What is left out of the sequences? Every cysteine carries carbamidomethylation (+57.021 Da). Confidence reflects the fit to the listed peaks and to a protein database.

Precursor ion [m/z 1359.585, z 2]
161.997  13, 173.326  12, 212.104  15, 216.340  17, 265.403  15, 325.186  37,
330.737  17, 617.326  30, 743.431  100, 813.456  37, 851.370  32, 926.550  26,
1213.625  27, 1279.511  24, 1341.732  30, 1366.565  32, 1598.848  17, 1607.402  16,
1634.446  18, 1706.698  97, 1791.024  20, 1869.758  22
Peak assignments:
  325.186 int. PNL
  851.370 y(6)
  1279.511 y(10)
  1366.565 y(11)
  1706.698 y(14)
  1869.758 y(15)
Suggested sequence: YTPYPNLYPDQSPSEDWTMEER (60%)
Measured neutral mass: 2717.155 Da

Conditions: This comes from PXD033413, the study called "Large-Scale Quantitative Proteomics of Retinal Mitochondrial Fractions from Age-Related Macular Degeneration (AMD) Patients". The sample originates from Homo sapiens. Conditions of this sample: material: retinal pigment epithelium, organelle-enriched fraction; clinical group: no AMD (Minnesota Grading System stage 1). Digestion protease: trypsin. The instrument was Orbitrap Fusion Lumos.